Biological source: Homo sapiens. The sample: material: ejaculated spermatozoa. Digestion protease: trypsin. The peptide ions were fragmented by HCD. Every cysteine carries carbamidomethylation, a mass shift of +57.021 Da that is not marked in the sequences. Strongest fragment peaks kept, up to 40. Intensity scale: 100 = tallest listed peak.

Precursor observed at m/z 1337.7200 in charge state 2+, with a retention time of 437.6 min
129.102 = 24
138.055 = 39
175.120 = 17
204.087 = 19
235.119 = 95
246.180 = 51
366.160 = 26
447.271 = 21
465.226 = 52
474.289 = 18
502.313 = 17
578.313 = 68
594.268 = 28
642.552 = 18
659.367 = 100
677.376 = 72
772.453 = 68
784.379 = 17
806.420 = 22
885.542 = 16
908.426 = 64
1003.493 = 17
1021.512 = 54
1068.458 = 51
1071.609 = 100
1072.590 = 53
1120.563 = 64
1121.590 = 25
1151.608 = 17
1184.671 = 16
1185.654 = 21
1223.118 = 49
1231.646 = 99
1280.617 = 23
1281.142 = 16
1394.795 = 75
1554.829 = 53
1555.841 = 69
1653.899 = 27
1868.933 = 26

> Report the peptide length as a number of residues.
Length: 24 residues.

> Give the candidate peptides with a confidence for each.
1. VLPHMVESQVCPLIGEILGQLDVK, 0.99

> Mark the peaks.
y1-H2O 129.102; int. PH 235.119; y2 246.180; int. PHM 366.160; b4 447.271; int. PHMV 465.226; y4 474.289; b5 578.313; int. PHMVE 594.268; y6 659.367; b6 677.376; y7 772.453; b7 806.420; y8 885.542; b9-H2O 1003.493; b9 1021.512; y10 1071.609; b10 1120.563; y11 1184.671; y22-NH3²⁺ 1223.118; y22²⁺ 1231.646; b11 1280.617; y14 1554.829; y14 iso1 1555.841; y15 1653.899

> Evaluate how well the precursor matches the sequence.
Since the calculated m/z is 1337.7190, the error works out to +0.8 ppm.